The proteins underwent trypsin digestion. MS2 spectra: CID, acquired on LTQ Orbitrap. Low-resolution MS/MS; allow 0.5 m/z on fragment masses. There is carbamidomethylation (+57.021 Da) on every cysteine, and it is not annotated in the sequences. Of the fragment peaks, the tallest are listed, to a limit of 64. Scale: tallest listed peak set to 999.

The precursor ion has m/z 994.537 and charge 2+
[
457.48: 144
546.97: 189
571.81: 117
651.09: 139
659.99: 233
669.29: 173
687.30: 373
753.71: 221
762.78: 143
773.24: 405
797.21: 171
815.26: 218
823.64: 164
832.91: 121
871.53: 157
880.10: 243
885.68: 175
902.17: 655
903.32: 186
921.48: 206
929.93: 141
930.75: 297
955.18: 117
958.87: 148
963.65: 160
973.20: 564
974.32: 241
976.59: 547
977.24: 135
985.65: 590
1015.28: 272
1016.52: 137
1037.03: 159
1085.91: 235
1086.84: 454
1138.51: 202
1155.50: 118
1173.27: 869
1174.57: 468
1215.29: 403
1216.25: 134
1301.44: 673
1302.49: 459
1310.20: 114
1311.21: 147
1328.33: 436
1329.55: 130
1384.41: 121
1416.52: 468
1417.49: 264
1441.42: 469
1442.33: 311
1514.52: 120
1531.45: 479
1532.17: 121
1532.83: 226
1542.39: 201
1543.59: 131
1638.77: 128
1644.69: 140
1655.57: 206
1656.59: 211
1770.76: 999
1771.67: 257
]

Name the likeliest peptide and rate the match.
* AGTNLDDKSIAELLTLDAK 0.99

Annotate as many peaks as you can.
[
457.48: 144 n/a
546.97: 189 y5+
571.81: 117 b6+
651.09: 139 y12++
659.99: 233 y6+
669.29: 173 n/a
687.30: 373 b7+
753.71: 221 n/a
762.78: 143 n/a
773.24: 405 y7+
797.21: 171 b8-H2O+
815.26: 218 b8+
823.64: 164 n/a
832.91: 121 n/a
871.53: 157 n/a
880.10: 243 n/a
885.68: 175 n/a
902.17: 655 y8+ or b9+
903.32: 186 n/a
921.48: 206 b18++ or y17-H2O++
929.93: 141 n/a
930.75: 297 n/a
955.18: 117 n/a
958.87: 148 y18++
963.65: 160 n/a
973.20: 564 y9+
974.32: 241 y9+ iso1
976.59: 547 n/a
977.24: 135 n/a
985.65: 590 parent-H2O++
1015.28: 272 b10+
1016.52: 137 n/a
1037.03: 159 n/a
1085.91: 235 n/a
1086.84: 454 n/a
1138.51: 202 n/a
1155.50: 118 n/a
1173.27: 869 y11+
1174.57: 468 n/a
1215.29: 403 b12+
1216.25: 134 b12+ iso1
1301.44: 673 y12+
1302.49: 459 y12+ iso1
1310.20: 114 n/a
1311.21: 147 n/a
1328.33: 436 b13+
1329.55: 130 n/a
1384.41: 121 n/a
1416.52: 468 y13+
1417.49: 264 y13+ iso1
1441.42: 469 b14+
1442.33: 311 b14+ iso1
1514.52: 120 y14-NH3+ or a15+
1531.45: 479 y14+
1532.17: 121 n/a
1532.83: 226 n/a
1542.39: 201 b15+
1543.59: 131 n/a
1638.77: 128 n/a
1644.69: 140 y15+
1655.57: 206 b16+
1656.59: 211 b16+ iso1
1770.76: 999 b17+
1771.67: 257 b17+ iso1
]

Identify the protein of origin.
Probable manganese-dependent inorganic pyrophosphatase (ppaC, A0A2T5IKW1), residues 187 to 205.

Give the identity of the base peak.
What appears at m/z 1770.76 is b17+, namely the first 17 residues (AGTNLDDKSIAELLTLD), charge 1+.

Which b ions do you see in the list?
b6, b7, b8, b10, b12, b13, b14, b15, b16 and b17.

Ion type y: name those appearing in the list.
y5, y6, y7, y9, y11, y12, y13, y14, y15 and y18.